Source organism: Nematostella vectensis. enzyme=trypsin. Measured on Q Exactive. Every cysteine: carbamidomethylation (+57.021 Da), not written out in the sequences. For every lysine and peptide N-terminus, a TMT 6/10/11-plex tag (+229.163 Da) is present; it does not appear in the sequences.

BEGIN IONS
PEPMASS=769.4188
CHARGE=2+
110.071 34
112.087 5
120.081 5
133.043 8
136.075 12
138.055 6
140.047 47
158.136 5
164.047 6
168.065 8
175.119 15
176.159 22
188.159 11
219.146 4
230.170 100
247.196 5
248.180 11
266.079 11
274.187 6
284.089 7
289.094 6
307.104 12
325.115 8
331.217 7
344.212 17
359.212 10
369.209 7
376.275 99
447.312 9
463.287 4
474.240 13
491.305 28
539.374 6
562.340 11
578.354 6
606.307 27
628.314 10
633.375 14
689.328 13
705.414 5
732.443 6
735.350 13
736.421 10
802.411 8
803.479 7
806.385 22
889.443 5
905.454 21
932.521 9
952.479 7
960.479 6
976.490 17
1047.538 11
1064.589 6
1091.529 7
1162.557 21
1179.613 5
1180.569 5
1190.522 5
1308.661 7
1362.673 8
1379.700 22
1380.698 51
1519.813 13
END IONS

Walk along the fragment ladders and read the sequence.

Precursor m/z 769.4188 at 2+ works out to 1536.823 Da neutral mass.

y ions, from the C-terminus, starting at water plus a proton (19.018):
y1 376.275: +357.257 = K(+229.16)
y2 447.312: +71.037 = A
y3 578.354: +131.042 = M
y5 736.421: +158.067 = a gap that may be A + S, or G + T (this step gives no order)
y(n) 1064.589: +328.168 = a gap (residues unknown)
y(n) 1179.613: +115.024 = D
Going from the last y ion to the whole peptide (MH+): 358.22 = E with the terminal +229.16

b ladder from the N-terminus, baseline proton = 1.007:
b1 359.212: +358.205 = E with the terminal +229.16
b2 474.240: +115.028 = D
b(n) 689.328: +215.088 = a gap that may be N + T, or Q + S (this step gives no order)
b(n) 802.411: +113.083 = L/I
b(n) 889.443: +87.032 = S
b(n) 960.479: +71.036 = A
b(n) 1091.529: +131.050 = M
b(n) 1162.557: +71.028 = A
How far from the last b ion to MH+ minus water? 357.26 = K(+229.16)

These singly charged ions give only part of the sequence: ED[gap 215.088]LSAMAK. Each L may be isoleucine.

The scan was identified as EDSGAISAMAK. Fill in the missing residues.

SGA weighs 215.091, for the gap of 215.088.
The peptide's calculated mass is 1536.822 Da.

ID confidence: 0.99
Labelled peaks:
ion	m/z
cleaved tag	230.170
a1	331.217
b1	359.212
y1	376.275
y2	447.312
b2	474.240
y3	578.354
b5	689.328
y5	736.421
b6	802.411
b7	889.443
b8	960.479
y9	1064.589
b9	1091.529
b10	1162.557
y10	1179.613